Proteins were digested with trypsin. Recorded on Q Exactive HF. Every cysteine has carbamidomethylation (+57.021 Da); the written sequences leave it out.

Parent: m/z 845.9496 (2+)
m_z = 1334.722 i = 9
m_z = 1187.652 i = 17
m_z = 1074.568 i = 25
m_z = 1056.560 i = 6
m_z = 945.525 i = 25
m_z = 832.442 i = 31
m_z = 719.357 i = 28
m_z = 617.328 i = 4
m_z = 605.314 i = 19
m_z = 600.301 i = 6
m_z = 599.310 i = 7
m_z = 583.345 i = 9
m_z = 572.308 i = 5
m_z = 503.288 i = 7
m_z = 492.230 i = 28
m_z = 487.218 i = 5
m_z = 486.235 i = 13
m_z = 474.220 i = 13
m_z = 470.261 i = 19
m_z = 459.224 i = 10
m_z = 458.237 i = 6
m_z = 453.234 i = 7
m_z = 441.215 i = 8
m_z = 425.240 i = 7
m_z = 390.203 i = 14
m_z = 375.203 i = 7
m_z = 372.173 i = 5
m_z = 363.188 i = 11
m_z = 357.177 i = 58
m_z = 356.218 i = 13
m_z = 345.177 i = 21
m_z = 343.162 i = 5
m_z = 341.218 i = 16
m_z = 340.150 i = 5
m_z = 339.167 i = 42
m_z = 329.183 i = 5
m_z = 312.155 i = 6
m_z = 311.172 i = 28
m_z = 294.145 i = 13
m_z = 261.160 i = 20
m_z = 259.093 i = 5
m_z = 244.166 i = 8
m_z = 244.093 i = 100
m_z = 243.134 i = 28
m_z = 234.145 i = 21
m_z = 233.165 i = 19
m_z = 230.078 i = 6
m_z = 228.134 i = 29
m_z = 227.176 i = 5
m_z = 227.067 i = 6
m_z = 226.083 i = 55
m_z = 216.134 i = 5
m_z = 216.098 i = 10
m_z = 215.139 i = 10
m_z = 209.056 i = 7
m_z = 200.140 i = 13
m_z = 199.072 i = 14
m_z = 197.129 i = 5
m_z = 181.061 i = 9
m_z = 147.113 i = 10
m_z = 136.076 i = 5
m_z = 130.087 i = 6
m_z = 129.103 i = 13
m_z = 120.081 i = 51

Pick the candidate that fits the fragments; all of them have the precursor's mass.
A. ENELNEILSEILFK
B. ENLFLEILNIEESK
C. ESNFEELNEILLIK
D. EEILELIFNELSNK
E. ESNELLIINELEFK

The peptide is ENLFLEILNIEESK (B).

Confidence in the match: confident
Interpreted peaks:
  120.081 imm F
  129.103 y1-H2O
  130.087 y1-NH3
  147.113 y1
  200.140 internal-NL-CO
  215.139 internal-LE-CO
  216.098 a2
  216.134 y2-H2O
  226.083 b2-H2O
  227.067 b2-NH3
  227.176 internal-IL
  228.134 internal-NL
  233.165 internal-LF-CO
  234.145 y2
  243.134 internal-LE
  244.093 b2
  259.093 internal-EE
  261.160 internal-LF
  329.183 a3
  339.167 b3-H2O
  340.150 b3-NH3
  341.218 internal-ILN
  345.177 y3-H2O
  356.218 internal-LEI
  357.177 b3
  363.188 y3
  375.203 internal-NLF
  390.203 internal-FLE
  470.261 internal-EILN
  474.220 y4-H2O
  486.235 b4-H2O
  487.218 b4-NH3
  492.230 y4
  503.288 internal-LFLE
  600.301 b5-NH3
  605.314 y5
  617.328 b5
  719.357 y6
  832.442 y7
  945.525 y8
  1056.560 y9-H2O
  1074.568 y9
  1187.652 y10
  1334.722 y11